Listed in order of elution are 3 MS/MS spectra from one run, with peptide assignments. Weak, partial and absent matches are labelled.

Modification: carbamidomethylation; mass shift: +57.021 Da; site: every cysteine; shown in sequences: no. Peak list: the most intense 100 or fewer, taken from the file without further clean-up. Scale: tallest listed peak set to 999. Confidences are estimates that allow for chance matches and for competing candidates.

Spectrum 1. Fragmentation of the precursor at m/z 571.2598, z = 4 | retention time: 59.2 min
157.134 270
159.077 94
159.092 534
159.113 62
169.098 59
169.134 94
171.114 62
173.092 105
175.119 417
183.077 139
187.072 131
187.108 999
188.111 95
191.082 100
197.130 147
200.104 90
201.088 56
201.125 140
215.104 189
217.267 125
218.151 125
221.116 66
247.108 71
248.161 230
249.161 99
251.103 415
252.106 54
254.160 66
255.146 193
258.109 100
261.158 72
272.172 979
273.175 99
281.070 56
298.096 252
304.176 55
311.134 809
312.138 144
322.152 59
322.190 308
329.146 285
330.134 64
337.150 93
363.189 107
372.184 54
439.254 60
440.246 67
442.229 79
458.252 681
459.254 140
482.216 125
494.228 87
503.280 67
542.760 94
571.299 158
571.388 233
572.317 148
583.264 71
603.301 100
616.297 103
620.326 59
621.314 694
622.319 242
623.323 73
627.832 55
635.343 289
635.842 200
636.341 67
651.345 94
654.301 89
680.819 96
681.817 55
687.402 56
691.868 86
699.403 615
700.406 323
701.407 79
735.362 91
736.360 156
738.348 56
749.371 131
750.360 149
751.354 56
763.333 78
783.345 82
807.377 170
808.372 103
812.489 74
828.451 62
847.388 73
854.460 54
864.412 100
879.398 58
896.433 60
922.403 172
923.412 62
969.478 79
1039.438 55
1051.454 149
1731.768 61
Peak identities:
m/z 175.12: y1 +R
m/z 272.17: y2 +P
m/z 458.25: y3 +W
m/z 621.31: y4 +Y
m/z 750.36: y5 +E
m/z 807.38: y6 +G
m/z 922.40: y7 +N(deam)
m/z 1051.45: y8 +E
m/z 322.19: b3 +AIH
m/z 482.22: b4 +C
m/z 735.36: b6 +PR
m/z 969.48: b8 +PH
m/z 542.76: b9^2 +D
m/z 616.30: b10^2 +F
m/z 680.82: b11^2 +E
m/z 254.16: y2-H2O
m/z 255.15: y2-NH3
m/z 221.12: y3-NH3^2
m/z 603.30: y4-H2O
m/z 304.18: b3-H2O
m/z 157.13: a2
m/z 159.09: immonium W
m/z 273.18: y2 iso1
m/z 459.25: y3 iso1
m/z 622.32: y4 iso1
m/z 623.32: y4 iso2
m/z 923.41: y7 iso1
Top hit: AIHCPRPHDFEN(deam)GEYWPR (75%)

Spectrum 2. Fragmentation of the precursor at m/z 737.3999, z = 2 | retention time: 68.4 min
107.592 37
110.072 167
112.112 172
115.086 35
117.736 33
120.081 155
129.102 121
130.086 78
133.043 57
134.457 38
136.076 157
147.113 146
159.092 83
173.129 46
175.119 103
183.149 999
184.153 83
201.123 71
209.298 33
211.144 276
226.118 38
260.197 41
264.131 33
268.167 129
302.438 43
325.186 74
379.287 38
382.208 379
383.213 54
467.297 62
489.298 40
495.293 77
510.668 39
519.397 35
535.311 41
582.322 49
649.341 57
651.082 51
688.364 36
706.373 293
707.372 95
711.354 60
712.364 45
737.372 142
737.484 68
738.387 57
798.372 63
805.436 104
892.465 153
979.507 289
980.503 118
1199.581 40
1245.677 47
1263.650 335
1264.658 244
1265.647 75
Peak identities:
m/z 147.11: y1 +K
m/z 260.20: y2 +I
m/z 535.31: y5 +SST
m/z 706.37: y8 +GGG
m/z 805.44: y9 +V
m/z 892.47: y10 +S
m/z 979.51: y11 +S
m/z 1263.65: y15
m/z 211.14: b2 +(+26)-AI
m/z 268.17: b3 +G
m/z 325.19: b4 +G
m/z 382.21: b5 +G
m/z 495.29: b6 +L
m/z 582.32: b7 +S
m/z 129.10: y1-H2O
m/z 130.09: y1-NH3
m/z 688.36: y8-H2O
m/z 183.15: a2
m/z 467.30: a6
m/z 173.13: internal LS-CO
m/z 201.12: internal LS
m/z 184.15: a2 iso1
m/z 383.21: b5 iso1
m/z 707.37: y8 iso1
m/z 980.50: y11 iso1
m/z 1264.66: y15 iso1
Top hit: (+26)-AIGGGLSSVGGGSSTIK (90%)

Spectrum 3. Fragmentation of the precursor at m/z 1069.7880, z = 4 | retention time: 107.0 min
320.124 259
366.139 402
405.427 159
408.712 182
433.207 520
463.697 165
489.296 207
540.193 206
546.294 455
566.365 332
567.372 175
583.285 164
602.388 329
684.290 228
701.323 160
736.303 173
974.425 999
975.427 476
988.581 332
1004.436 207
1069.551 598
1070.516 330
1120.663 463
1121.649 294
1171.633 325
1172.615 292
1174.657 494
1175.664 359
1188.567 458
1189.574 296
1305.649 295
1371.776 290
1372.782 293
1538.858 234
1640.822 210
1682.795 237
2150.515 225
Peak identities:
m/z 489.30: y4
m/z 602.39: y5 +L
m/z 988.58: y8 +SWI
m/z 1174.66: y9 +W
m/z 701.32: b6
m/z 684.29: b6-NH3
m/z 1175.66: y9 iso1
Top hit: QESDQLVLNQHPASDKIEAYM(ox)DTLQTQWSWILQITK isolated at M+2 (50%)

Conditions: Organism: Homo sapiens. Wound fluid proteins separated by gel; gel regions excised, reduced, alkylated, in-gel trypsin digested; retention time peptide standards spiked; nano-LC with trap column, 90 min gradient; Q Exactive HF data-dependent acquisition, label-free. Sample details: material: wound fluid; clinical group: fingertip amputation wound; treatment: silicone finger cap. Peptides were produced with trypsin as the protease. Acquired on Q Exactive HF.